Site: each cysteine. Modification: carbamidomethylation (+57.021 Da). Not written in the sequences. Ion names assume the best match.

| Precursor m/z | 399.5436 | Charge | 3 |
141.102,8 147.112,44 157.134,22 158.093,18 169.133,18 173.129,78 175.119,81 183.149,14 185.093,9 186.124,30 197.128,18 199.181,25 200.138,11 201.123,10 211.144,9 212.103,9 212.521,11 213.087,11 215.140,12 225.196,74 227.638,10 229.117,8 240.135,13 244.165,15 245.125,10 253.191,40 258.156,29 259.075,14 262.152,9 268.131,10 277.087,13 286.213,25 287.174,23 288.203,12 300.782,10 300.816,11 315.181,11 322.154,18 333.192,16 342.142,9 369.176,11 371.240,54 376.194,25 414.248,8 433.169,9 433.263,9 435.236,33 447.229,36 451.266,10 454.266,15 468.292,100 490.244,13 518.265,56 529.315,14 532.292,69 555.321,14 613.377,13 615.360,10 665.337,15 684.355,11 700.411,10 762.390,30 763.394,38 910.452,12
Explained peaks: y1 +R = 175.119; y2 +M[Oxidation] = 322.154; y3 +L = 435.236; y4 +P = 532.292; b4 = 518.265; b5 +F = 665.337; b6 +P = 762.390; y1-17 = 158.093; y2-64 = 258.156; y3-64 = 371.240; y4-64 = 468.292; y5-64 = 615.360; b4-64 = 454.266
Matches:
1. LKEM[Oxidation]FPLM[Oxidation]R, 98%
Formula: C53H89N13O14S2; Explained intensity: 37%; Cleavages seen: 5 of 8; Protein: Cytochrome P450 3A18 (Cyp3a18, Q64581); Protein's organism: Rattus norvegicus; Observed mass: 1195.609 Da

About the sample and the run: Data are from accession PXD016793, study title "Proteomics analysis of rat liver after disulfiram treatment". Species sampled: Rattus norvegicus. Conditions of this sample: strain: Sprague-Dawley; material: liver; treatment: disulfiram; dose: 100 mg/kg body weight; medium: standard diet; time: 12 weeks. The peptides come from proteins digested with trypsin. Tandem mass spectra were obtained on Q Exactive by means of HCD fragmentation.